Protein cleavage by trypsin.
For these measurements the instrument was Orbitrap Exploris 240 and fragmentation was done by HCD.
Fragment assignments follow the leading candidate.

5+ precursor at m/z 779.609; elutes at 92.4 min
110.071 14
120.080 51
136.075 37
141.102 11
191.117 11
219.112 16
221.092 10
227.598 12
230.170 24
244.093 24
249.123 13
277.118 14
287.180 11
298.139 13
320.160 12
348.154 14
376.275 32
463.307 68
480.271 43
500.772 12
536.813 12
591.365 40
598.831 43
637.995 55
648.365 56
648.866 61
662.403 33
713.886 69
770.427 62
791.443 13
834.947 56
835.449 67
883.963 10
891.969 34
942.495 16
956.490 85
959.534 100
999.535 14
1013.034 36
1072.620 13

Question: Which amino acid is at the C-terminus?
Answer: K = lysine.

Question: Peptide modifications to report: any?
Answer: Yes, it carries a TMT 6/10/11-plex tag on the N-terminus and a TMT 6/10/11-plex tag on K31.

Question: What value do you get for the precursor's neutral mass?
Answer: Subtract 1.00728 from the m/z and multiply the result by 5: 3893.009 Da.

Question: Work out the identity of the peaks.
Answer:
376.275,y1
463.307,y2
591.365,y3
662.403,y4
791.443,y5
959.534,y7
480.271,y7++
1072.620,y8
536.813,y8++
500.772,b7++
598.831,b9++
648.365,b10++
713.886,b11++
770.427,b12++
834.947,b13++
891.969,b14++
956.490,b15++
1013.034,b16++
287.180,y3-H2O++
191.117,AF-CO internal
219.112,AF internal
221.092,YG internal
244.093,EN internal
249.123,FE-CO internal
277.118,FE internal
298.139,PAE internal
320.160,YGV internal
348.154,AFE internal
120.080,imm F
136.075,imm Y
230.170,intact tag
648.866,b10++ 13C
835.449,b13++ 13C

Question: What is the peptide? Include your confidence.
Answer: [+229.1629]-SAIRDNNPVVMLENELMYGVAFELPAEAQSK[+229.1629] - secure, 99%